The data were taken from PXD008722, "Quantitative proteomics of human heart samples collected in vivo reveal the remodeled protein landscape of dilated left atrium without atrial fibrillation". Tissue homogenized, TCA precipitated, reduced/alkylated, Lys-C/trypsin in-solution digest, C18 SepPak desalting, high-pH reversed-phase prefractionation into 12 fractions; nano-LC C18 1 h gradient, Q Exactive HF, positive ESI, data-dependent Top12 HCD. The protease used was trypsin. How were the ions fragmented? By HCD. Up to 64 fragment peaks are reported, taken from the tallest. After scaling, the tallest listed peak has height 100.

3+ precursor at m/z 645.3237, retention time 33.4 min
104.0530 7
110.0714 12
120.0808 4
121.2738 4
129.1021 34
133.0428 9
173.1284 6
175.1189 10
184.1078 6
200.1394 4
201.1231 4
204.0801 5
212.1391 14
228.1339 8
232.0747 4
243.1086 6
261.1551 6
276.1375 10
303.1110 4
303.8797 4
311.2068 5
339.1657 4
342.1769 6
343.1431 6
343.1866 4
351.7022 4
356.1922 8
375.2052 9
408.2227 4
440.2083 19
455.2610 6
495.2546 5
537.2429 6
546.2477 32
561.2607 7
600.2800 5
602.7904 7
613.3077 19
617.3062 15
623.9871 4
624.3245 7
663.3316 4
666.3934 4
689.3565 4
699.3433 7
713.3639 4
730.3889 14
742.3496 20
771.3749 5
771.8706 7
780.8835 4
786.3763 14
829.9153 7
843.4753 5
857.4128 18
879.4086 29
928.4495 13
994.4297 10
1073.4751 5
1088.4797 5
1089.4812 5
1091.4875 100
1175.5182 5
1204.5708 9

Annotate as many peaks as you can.
104.0530 is imm M, 110.0714 is imm H, 120.0808 is imm F, 175.1189 is y1, 200.1394 is internal VQ-CO, 212.1391 is b2-CH4SO, 228.1339 is internal VQ, 243.1086 is internal QN, 276.1375 is b2, 311.2068 is b3-CH4SO, 342.1769 is internal VQN, 356.1922 is internal QNL, 375.2052 is b3, 440.2083 is y6++, 455.2610 is internal VQNL, 537.2429 is y8-H2O++, 546.2477 is y8++, 600.2800 is b5-NH3, 602.7904 is y9++, 613.3077 is y4, 617.3062 is b5, 623.9871 is prec-CH4SO+++, 624.3245 is prec-CH4SO+++ 13C, 666.3934 is b6-CH4SO, 713.3639 is b6-NH3, 730.3889 is b6, 742.3496 is y5, 771.3749 is y12-H2O++, 771.8706 is y12-NH3++, 829.9153 is y13++, 843.4753 is b7, 879.4086 is y6, 994.4297 is y7, 1073.4751 is y8-H2O, 1091.4875 is y8, 1204.5708 is y9

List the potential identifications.
  M(+15.99)KVQNLLPDHEYQFR [99%]

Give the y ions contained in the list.
y1, y4, y5, y6, y7, y8, y9 and y13.

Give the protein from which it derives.
Titin (TTN, Q8WZ42), residues 19382 to 19396.